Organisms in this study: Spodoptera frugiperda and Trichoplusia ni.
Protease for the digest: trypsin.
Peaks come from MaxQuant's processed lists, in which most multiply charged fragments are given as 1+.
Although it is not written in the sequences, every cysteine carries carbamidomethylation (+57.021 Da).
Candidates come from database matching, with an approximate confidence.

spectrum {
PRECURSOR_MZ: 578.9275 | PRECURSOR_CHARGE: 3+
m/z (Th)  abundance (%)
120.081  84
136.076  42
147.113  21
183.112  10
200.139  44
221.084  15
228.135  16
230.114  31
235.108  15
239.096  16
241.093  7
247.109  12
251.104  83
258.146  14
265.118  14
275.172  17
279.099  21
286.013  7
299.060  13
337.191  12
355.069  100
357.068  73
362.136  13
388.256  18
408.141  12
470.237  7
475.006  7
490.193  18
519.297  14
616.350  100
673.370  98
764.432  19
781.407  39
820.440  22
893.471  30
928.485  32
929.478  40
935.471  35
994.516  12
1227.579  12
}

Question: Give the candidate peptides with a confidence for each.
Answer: DYTQYEDFGPMLQK (confidence 0.99)

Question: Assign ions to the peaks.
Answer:
- y5, 616.350
- y6, 673.370
- imm. F, 120.081
- a2, 251.104
- imm. Y, 136.076
- y8, 935.471
- internal TQ, 230.114
- y7, 820.440
- b2, 279.099
- y1, 147.113
- b4-18, 490.193
- y3, 388.256
- y2, 275.172
- y4, 519.297
- y2-17, 258.146
- internal YT, 265.118
- b3-18, 362.136
- internal YT-18, 247.109
- y6^2, 337.191
- internal YED, 408.141
- y10, 1227.579

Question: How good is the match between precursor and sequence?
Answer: A theoretical m/z of 578.9275 puts the error at 0.0 ppm.

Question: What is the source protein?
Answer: Carboxypeptidase (LOC113494524, A0A7E5VK88, Trichoplusia ni), residues 319 to 332.